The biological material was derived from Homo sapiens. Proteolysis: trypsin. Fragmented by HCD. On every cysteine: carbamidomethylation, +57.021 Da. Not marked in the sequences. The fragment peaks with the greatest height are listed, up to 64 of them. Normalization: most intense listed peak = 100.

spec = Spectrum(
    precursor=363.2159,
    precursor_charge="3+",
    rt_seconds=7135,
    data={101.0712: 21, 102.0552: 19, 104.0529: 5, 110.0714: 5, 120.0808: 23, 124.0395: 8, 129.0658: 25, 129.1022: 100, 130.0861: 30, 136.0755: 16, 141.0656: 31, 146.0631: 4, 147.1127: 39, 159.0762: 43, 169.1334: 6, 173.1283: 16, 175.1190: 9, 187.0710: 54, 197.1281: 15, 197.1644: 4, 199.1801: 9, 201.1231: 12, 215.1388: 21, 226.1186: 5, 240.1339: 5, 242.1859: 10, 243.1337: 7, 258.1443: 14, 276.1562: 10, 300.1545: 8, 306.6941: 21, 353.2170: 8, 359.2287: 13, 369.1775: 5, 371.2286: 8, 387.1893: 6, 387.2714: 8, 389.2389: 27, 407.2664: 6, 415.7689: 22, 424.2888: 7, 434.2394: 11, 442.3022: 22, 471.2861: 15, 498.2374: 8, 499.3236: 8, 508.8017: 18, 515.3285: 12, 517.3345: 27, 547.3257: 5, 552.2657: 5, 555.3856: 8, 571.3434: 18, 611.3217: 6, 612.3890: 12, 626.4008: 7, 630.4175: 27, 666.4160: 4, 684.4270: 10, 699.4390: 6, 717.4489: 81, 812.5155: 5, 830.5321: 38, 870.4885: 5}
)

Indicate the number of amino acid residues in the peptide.
10 residues long.

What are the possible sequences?
AGELSLKLEK (99%)

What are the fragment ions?
| m/z | ion |
|---|---|
| 129.1022 | y1-H2O |
| 717.4489 | y6 |
| 187.0710 | internal GE |
| 159.0762 | internal GE-CO |
| 147.1127 | y1 |
| 830.5321 | y7 |
| 130.0861 | y1-NH3 |
| 389.2389 | y3 |
| 517.3345 | y4 |
| 630.4175 | y5 |
| 129.0658 | b2 |
| 415.7689 | y7^2+ |
| 442.3022 | internal LSLK |
| 215.1388 | internal EL-CO |
| 101.0712 | a2 |
| 102.0552 | immonium E |
| 508.8017 | y9^2+ |
| 173.1283 | internal LS-CO |
| 471.2861 | y8-H2O^2+ |
| 258.1443 | y2-H2O |
| 359.2287 | y6^2+ |
| 201.1231 | internal LS |
| 242.1859 | internal LK |
| 276.1562 | y2 |
| 371.2286 | y3-H2O |
| 300.1545 | internal GEL |
| 499.3236 | y4-H2O |
| 243.1337 | internal EL |
| 699.4390 | y6-H2O |
| 387.1893 | internal GELS |
| 812.5155 | y7-H2O |

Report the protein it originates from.
CTTNBP2 N-terminal-like protein (CTTNBP2NL, Q9P2B4), residues 200 to 209.